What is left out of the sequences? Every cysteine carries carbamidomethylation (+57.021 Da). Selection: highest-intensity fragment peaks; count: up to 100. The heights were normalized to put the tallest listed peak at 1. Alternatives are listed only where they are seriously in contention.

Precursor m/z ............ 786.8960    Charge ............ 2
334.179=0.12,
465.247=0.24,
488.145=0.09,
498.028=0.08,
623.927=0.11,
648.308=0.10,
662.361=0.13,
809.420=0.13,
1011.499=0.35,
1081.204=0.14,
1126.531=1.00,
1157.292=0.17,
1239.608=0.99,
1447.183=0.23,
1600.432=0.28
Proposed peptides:
1) YGILDDSFALTMAR | fairly confident, 90%
Modified residues: none | Molecular formula: C70H109N17O22S | Monoisotopic mass: 1571.7654 Da | Error: +7.7 ppm | Residues whose order the peaks leave open: Y1-I3, D6-S7, A9-R14
Ions assigned:
* 334.179 = b3
* 662.361 = y6
* 809.420 = y7
* 1011.499 = y9
* 1126.531 = y10
* 1239.608 = y11

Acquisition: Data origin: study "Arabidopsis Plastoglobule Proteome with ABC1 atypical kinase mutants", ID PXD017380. Sample from Arabidopsis thaliana. The sample: strain: Col-0; time: 2.5 weeks growth; medium: soil, 16 hour photoperiod. Proteolysis was carried out with trypsin. Acquired on Q Exactive.